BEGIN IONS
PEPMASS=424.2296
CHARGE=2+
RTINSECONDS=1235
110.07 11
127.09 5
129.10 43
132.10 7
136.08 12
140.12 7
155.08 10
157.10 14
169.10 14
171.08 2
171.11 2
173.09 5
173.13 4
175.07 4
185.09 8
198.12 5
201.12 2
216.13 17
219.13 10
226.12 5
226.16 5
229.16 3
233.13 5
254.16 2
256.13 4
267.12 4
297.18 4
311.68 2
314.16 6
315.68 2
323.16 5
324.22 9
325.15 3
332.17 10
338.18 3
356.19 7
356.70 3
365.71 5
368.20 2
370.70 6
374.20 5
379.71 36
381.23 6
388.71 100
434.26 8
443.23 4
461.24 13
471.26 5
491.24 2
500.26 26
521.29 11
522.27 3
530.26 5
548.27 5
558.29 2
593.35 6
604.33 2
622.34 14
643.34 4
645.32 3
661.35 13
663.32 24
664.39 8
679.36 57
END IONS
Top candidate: APGTSKSSL - confident
PTMs: none
Formula: C35H62N10O14
Monoisotopic mass: 846.4447 Da
Annotated peaks: 388.71 is y8++; 679.36 is y7; 379.71 is y8-H2O++; 216.13 is int. SK; 622.34 is y6; 169.10 is b2; 661.35 is y7-H2O; 521.29 is y5; 155.08 is int. PG; 219.13 is y2; 434.26 is y4; 132.10 is y1; 198.12 is a3; 374.20 is int. GTSK; 127.09 is int. PG-CO; 226.12 is b3; 471.26 is int. PGTSK; 256.13 is int. PGT; 175.07 is int. SS; 201.12 is y2-H2O; 604.33 is y6-H2O; 558.29 is int. PGTSKS; 311.68 is y6++

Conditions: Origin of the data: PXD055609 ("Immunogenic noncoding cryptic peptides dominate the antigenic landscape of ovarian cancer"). This one is from Homo sapiens. Sample details: clinical group: metastatic ovarian cancer; extract: HLA class I immunopeptidome. No digest: the peptides were measured without adding a protease. Note that the data were acquired on Orbitrap Eclipse with HCD fragmentation.